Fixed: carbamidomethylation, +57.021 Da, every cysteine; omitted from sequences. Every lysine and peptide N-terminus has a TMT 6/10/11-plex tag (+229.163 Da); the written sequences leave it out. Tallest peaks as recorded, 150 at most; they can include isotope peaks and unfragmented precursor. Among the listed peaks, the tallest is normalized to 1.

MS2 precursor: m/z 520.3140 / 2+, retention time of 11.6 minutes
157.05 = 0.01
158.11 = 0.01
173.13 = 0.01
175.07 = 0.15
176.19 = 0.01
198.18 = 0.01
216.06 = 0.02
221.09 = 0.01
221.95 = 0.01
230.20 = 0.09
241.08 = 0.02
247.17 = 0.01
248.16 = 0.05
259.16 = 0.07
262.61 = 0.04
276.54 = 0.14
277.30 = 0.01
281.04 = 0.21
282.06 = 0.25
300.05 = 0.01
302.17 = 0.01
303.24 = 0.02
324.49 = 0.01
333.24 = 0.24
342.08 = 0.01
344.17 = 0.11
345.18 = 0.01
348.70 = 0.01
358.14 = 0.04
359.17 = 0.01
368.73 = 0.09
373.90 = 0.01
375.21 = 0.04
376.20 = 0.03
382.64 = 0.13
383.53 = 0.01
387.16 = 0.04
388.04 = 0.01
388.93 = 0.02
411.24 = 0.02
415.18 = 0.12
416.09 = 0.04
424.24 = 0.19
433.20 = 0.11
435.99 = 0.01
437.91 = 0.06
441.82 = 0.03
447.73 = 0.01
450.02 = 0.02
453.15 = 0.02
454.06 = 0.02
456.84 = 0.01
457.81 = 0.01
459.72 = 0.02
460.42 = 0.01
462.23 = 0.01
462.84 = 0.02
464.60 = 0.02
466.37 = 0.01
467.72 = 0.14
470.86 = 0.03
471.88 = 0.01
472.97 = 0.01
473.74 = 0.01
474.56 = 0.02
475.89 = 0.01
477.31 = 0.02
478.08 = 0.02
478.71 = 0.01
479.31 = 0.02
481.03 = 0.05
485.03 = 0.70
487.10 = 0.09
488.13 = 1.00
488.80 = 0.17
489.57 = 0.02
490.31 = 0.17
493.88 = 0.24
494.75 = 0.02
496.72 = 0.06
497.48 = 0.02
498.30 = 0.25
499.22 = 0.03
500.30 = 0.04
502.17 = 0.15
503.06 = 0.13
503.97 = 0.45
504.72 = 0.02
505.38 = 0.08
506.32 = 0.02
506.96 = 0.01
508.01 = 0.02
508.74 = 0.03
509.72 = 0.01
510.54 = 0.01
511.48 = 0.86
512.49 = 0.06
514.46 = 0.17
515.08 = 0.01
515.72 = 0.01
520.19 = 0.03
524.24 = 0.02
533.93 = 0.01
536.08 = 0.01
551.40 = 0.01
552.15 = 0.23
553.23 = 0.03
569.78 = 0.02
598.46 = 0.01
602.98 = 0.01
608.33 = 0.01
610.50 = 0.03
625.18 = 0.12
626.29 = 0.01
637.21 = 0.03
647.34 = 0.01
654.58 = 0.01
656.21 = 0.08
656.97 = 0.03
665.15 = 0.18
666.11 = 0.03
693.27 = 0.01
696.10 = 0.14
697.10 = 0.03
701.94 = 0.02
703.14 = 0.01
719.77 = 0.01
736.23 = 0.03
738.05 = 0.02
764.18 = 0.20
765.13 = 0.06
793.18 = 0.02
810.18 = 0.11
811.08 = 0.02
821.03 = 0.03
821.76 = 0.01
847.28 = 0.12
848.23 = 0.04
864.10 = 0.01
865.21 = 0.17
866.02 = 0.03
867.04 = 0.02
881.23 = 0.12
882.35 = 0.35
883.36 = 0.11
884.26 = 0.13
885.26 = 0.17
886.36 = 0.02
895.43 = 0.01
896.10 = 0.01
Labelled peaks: 175.07 [y1 +R]; 375.21 [y3 +VT]; 488.13 [y4 +L]; 625.18 [y5 +H]; 696.10 [y6 +A]; 344.17 [b1 +N]; 415.18 [b2 +A]; 552.15 [b3 +H]; 665.15 [b4 +L]; 764.18 [b5 +V]; 865.21 [b6 +T]; 358.14 [y3-NH3]; 847.28 [b6-H2O]; 387.16 [a2]; 524.24 [a3]; 511.48 [prec-H2O++]; 359.17 [y3-NH3 13C]; 416.09 [b2 13C]; 553.23 [b3 13C]; 626.29 [y5 13C]; 666.11 [b4 13C]; 697.10 [y6 13C]; 765.13 [b5 13C]; 866.02 [b6 13C]
Likeliest peptide: NAHLVTR
Reliability: 0.95
PTMs: only the fixed ones | Formula: C42[13C]4H79N14[15N]O12 | Calculated mass: 1038.6137 Da | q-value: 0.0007 | Protein: Probable phospholipid-transporting ATPase IIA (Atp9a, O70228) | Observed mass: 1038.613 Da

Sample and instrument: Organism of origin: Mus musculus. The enzyme used for digestion was trypsin. These are CID spectra. Expect fragment mass errors of up to 0.5 m/z.